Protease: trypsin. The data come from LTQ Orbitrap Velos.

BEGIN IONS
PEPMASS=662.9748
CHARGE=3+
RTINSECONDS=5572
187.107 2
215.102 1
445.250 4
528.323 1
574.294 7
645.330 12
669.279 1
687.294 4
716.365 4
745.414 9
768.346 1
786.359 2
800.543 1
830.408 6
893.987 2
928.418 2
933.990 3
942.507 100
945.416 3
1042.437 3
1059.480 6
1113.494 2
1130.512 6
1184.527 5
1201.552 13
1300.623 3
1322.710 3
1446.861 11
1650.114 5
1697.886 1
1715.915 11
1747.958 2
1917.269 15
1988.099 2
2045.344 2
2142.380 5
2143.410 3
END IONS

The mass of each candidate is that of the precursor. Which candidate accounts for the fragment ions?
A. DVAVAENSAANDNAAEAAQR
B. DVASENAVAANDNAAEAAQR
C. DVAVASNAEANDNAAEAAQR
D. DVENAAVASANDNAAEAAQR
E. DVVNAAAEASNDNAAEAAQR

The answer is B.

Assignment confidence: secure
Labelled peaks: a2 187.107 | b2 215.102 | y4 445.250 | y5 574.294 | y6 645.330 | b7-H2O 669.279 | b7 687.294 | y7 716.365 | b8-H2O 768.346 | b8 786.359 | y8 830.408 | y9-NH3 928.418 | y10 1059.480 | y11-NH3 1113.494 | y11 1130.512 | y12-NH3 1184.527 | y12 1201.552 | y13 1300.623